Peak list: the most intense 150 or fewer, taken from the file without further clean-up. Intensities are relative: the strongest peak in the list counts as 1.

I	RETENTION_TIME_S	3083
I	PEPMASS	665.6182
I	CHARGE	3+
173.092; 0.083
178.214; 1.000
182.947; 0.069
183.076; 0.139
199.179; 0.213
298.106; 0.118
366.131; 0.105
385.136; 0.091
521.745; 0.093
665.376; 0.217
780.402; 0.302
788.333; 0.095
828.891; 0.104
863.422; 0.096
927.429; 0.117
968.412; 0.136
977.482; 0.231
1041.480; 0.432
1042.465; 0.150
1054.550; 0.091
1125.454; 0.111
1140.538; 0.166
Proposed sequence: EADSSSDYVNM(ox)DFTK(gg)R, very likely, 90%
Mods: oxidation on M11 and a diglycine remnant of ubiquitin on K15 | Molecular formula: C81H123N23O34S | Mass error: +0.2 ppm | Matched intensity: 45% | Protein's organism: Homo sapiens | Residues the ladder does not order: E1-Y8, D12-R16
Identified fragments: 780.402 is y5; 927.429 is y6; 1041.480 is y7; 1140.538 is y8; 977.482 is y7-CH4SO; 788.333 is y12-NH3^2+; 183.076 is b2-H2O; 298.106 is b3-H2O; 385.136 is b4-H2O; 173.092 is a2; 366.131 is int(SDY)

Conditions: Sampled organism(s): Homo sapiens. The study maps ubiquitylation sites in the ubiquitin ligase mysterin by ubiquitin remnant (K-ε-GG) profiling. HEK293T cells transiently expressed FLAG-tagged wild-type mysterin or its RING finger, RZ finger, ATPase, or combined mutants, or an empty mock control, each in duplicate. Sample details: strain: HEK293T; material: cells; genotype: mysterin RING finger and RZ finger mutant (H4014N/H4509A) overexpression; extract: K-ε-GG ubiquitin remnant peptide enrichment. Cleaved with trypsin. Instrument: Orbitrap Fusion Lumos (fragmentation by HCD).